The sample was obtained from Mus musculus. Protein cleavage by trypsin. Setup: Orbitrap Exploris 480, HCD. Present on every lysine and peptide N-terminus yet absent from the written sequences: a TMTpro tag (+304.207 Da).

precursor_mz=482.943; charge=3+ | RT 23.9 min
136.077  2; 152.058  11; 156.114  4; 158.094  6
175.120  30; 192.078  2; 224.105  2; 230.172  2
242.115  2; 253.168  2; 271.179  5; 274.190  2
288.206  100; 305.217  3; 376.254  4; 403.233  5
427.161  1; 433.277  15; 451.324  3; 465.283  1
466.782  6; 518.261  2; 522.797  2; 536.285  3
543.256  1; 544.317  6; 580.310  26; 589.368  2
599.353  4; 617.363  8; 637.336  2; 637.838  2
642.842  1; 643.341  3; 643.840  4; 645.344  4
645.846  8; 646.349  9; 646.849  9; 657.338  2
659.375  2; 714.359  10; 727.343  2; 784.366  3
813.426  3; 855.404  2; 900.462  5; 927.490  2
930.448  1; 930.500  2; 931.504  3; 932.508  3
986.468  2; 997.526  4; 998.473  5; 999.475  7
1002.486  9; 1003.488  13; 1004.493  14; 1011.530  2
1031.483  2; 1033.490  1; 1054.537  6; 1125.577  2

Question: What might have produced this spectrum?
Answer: AGPSVGRDDIR - 99%

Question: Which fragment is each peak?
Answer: y1-NH3 158.094 | y1 175.120 | internal-GPS-H2O 224.105 | internal-GPS 242.115 | y2-NH3 271.179 | y2 288.206 | tag ion 305.217 | b1 376.254 | y3 403.233 | b2 433.277 | b7(2+) 465.283 | y4 518.261 | b8(2+) 522.797 | y10(2+) 536.285 | b9(2+) 580.310 | a4 589.368 | b4-H2O 599.353 | b4 617.363 | y5-NH3 657.338 | y6-NH3 714.359 | y7-NH3 813.426 | y8-NH3 900.462 | y10-NH3 1054.537